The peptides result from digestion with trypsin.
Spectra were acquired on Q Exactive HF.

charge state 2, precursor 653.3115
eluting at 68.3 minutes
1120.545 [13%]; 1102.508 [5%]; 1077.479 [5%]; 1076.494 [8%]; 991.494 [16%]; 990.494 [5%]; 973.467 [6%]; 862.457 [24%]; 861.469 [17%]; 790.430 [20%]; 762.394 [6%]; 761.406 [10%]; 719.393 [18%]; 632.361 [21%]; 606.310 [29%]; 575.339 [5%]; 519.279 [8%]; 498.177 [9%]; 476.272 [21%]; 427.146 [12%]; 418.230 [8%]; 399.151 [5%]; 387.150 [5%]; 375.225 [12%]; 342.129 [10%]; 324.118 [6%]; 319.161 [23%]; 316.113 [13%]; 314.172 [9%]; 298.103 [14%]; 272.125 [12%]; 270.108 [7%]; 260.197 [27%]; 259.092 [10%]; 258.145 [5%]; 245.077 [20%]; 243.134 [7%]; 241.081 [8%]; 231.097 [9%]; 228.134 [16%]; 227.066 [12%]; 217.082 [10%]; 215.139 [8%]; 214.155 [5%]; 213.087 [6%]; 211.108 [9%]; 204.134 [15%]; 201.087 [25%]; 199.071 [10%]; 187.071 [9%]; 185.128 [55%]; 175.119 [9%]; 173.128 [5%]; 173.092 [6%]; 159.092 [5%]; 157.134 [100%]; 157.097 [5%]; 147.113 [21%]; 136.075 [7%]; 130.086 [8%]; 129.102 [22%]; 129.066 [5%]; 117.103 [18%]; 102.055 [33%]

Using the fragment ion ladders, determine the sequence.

Precursor m/z = 653.3115, charge = 2+, neutral mass = 1304.608 Da.

Series: y; read from: C-terminus; start: water plus a proton (19.018):
y1 147.113: +128.095 = K
y2 204.134: +57.021 = G
y3 319.161: +115.027 = D
y4 418.230: +99.069 = V
y5 519.279: +101.049 = T
y6 606.310: +87.031 = S
y7 719.393: +113.083 = L/I
y8 790.430: +71.037 = A
y9 861.469: +71.039 = A
MH+ exceeds the last y ion by 444.15, corresponding to residues left unassigned

b series, reading in from the N-terminus, initial value a proton (1.007):
b2 245.077: +244.070 = perhaps D + E, or M(+15.99) + P (order unknown)
b3 316.113: +71.036 = A

From b 316.113, y 861.469 and the neutral mass: 129.04 = E

So far the sequence reads <gap 244.070>AEAALSTVDGK, with masses in place of the unread parts. Mass does not tell L from I, so L stands for either.

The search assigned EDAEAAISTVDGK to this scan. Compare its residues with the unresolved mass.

Gap 244.070 -> ED (244.070)
Peptide mass: 1304.610 Da (calculated).

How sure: confident
Assigned peaks:
* 102.055 = a1
* 129.102 = y1-H2O
* 130.086 = y1-NH3
* 147.113 = y1
* 204.134 = y2
* 217.082 = a2
* 227.066 = b2-H2O
* 245.077 = b2
* 272.125 = internal AEA
* 298.103 = b3-H2O
* 316.113 = b3
* 319.161 = y3
* 387.150 = internal DAEA
* 418.230 = y4
* 427.146 = b4-H2O
* 519.279 = y5
* 606.310 = y6
* 719.393 = y7
* 790.430 = y8
* 861.469 = y9
Likely co-fragmented peptide: ALEETEGVTDLK, 2+, precursor 652.83. Ions: b2 185.128, y2 260.197, b3 314.172, y3 375.225, y4 476.272, y5 575.339, y6 632.361, y7 761.406, y8 862.457, y9 991.494